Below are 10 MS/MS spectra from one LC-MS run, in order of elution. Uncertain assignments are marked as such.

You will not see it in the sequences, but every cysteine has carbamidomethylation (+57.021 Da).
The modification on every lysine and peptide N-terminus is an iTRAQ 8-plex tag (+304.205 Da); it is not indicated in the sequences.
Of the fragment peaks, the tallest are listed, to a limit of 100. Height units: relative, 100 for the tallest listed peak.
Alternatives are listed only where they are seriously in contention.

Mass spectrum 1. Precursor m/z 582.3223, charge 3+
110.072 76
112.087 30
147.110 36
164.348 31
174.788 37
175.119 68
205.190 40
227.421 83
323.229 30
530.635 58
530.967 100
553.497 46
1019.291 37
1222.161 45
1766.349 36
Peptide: not identified

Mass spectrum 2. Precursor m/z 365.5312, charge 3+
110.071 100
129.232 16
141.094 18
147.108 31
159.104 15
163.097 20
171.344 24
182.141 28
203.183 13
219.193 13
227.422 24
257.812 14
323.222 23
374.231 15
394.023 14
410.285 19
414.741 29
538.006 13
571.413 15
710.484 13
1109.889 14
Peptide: not identified

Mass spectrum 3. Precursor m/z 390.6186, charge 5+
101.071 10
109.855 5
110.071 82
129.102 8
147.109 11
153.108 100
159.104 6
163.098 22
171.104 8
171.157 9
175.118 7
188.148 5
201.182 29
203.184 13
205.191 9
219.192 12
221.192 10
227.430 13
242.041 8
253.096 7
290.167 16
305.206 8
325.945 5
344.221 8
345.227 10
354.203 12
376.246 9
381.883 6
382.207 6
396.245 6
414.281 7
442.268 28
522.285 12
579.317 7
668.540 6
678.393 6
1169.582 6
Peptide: no peptide assigned

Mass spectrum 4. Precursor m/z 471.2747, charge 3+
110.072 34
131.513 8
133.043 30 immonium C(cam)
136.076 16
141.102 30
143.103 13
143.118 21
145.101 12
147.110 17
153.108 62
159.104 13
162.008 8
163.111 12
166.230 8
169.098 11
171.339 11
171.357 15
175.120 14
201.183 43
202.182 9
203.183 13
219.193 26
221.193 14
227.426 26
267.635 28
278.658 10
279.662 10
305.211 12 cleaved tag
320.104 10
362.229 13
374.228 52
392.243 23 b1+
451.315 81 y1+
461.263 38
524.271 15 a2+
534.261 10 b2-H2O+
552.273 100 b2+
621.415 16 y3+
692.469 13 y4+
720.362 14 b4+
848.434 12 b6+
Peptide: SCPAAGIK 90%

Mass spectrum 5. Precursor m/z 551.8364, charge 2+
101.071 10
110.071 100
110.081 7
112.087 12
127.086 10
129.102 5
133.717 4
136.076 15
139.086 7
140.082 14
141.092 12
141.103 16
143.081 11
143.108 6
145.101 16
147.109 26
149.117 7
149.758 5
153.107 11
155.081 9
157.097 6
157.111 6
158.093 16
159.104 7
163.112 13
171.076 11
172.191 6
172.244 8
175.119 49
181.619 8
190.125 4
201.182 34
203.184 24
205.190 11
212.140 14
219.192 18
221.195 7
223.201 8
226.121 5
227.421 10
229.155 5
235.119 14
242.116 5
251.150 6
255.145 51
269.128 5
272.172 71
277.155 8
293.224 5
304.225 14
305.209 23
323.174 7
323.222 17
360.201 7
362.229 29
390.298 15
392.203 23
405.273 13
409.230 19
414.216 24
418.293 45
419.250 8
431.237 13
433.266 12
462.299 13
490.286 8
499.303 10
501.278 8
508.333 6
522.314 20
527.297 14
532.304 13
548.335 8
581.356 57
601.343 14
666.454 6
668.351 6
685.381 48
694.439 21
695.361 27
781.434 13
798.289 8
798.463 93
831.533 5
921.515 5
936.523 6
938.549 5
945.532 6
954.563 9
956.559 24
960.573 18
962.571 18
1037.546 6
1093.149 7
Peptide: no confident match

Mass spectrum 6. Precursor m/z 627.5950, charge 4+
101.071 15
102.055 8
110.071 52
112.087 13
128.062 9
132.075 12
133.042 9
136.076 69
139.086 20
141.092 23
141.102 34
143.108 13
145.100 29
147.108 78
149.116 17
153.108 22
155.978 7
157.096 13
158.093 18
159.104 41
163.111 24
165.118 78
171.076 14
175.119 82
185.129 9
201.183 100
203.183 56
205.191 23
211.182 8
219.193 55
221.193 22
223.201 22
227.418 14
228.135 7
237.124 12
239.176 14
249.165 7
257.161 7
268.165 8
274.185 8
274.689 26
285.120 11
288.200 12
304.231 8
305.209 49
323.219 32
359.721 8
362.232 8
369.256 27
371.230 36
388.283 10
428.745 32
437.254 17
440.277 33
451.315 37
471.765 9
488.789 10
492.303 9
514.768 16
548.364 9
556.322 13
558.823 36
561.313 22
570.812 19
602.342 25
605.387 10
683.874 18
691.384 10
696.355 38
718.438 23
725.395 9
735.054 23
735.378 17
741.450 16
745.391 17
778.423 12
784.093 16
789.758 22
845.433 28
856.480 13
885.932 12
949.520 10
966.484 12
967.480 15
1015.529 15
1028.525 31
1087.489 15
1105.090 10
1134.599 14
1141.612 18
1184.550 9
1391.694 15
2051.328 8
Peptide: unassigned

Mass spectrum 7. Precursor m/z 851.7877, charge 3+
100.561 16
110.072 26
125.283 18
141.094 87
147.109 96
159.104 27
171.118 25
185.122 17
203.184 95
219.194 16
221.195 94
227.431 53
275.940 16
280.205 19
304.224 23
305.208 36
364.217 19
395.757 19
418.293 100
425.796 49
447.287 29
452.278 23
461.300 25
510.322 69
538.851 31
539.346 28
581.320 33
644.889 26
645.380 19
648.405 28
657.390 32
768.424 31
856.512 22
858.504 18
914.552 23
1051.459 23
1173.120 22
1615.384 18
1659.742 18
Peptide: no reliable match

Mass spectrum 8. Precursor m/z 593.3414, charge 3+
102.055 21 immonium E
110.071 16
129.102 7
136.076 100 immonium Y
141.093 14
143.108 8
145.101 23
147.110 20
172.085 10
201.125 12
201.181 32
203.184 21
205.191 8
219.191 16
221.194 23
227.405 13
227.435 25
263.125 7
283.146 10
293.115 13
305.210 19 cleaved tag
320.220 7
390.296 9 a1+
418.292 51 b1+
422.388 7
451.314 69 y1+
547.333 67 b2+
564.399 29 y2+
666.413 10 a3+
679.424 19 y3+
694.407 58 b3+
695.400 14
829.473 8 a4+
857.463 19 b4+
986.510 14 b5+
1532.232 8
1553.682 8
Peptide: IEFYELDLK 99%

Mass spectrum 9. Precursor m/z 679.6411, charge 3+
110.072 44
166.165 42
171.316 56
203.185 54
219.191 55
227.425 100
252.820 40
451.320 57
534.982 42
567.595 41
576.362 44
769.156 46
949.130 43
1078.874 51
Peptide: unidentified

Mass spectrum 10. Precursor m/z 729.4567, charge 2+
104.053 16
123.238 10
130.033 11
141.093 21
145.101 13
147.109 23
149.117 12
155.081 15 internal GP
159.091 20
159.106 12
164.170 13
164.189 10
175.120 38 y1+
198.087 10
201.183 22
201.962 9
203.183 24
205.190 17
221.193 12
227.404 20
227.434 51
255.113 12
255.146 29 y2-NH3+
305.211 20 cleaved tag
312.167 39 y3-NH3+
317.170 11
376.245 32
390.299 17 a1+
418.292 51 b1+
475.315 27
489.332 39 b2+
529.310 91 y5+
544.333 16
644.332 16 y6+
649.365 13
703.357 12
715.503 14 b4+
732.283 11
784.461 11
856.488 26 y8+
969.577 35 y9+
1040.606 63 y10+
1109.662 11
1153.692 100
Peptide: LALLVDTVGPR 80%

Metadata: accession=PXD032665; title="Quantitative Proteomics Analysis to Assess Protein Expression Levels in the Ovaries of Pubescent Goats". The sample derives from Capra hircus. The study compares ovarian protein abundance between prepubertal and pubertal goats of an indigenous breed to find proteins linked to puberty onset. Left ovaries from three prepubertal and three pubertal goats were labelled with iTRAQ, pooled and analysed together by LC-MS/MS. Sample conditions: strain: Anhui white goat; material: ovary; itraq mix: prepubertal and pubertal ovaries. The peptides come from proteins digested with trypsin. Measurements were performed with Q Exactive HF as the instrument.